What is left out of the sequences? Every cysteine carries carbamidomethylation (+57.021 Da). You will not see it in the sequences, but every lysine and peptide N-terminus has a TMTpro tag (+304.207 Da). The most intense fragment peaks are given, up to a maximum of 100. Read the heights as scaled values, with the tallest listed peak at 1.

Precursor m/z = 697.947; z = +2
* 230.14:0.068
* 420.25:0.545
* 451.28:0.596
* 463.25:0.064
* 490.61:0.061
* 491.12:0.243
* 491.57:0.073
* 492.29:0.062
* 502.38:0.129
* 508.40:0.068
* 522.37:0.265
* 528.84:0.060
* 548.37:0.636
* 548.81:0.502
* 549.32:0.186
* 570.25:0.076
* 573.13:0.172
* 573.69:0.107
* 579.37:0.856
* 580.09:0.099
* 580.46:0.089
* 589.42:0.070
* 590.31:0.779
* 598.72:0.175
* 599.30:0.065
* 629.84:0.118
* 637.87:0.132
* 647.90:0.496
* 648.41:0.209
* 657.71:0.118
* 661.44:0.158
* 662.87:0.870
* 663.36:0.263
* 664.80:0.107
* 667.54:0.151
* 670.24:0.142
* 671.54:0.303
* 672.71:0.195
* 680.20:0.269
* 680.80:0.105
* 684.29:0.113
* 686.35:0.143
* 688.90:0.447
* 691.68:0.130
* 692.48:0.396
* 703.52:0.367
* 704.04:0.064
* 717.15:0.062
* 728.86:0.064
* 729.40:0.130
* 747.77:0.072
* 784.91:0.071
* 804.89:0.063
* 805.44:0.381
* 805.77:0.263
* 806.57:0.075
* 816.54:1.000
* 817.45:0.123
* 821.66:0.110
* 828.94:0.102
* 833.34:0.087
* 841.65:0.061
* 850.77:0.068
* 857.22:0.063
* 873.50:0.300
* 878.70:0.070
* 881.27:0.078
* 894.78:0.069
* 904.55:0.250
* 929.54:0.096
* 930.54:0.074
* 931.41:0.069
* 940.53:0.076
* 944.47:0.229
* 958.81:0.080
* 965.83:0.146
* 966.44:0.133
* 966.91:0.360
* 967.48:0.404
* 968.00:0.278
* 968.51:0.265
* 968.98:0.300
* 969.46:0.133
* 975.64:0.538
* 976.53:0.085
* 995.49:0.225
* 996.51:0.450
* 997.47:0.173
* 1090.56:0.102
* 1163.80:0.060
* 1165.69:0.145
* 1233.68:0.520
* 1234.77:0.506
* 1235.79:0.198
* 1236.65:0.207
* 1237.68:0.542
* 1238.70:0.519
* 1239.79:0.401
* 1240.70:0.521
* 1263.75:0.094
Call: DAVLLGAK - confident
Mods: only the fixed ones; Explained intensity: 32%; Bond coverage: 7 of 7; Species: Streptomyces formicae; Measured neutral mass: 1393.879 Da
Marked peaks: {"b(1)": 420.25, "y(1)": 451.28, "a(2)": 463.25, "y(2)": 522.37, "y(3)": 579.37, "b(3)": 590.31, "precursor-H2O++": 688.90, "y(4)": 692.48, "b(4)": 703.52, "y(5)": 805.44, "b(5)": 816.54, "b(5) 13C": 817.45, "b(6)": 873.50, "y(6)": 904.55, "b(7)": 944.47, "y(7)": 975.64, "y(7) 13C": 976.53}

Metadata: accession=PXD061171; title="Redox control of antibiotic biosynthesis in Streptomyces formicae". The specimen is from Streptomyces formicae. Sample details: material: whole-cell biomass; medium: SFM agar; time: 5 days growth. The peptides result from digestion with trypsin. Spectra from Orbitrap Eclipse, fragmentation method CID. Fragment m/z values are accurate only to about 0.5.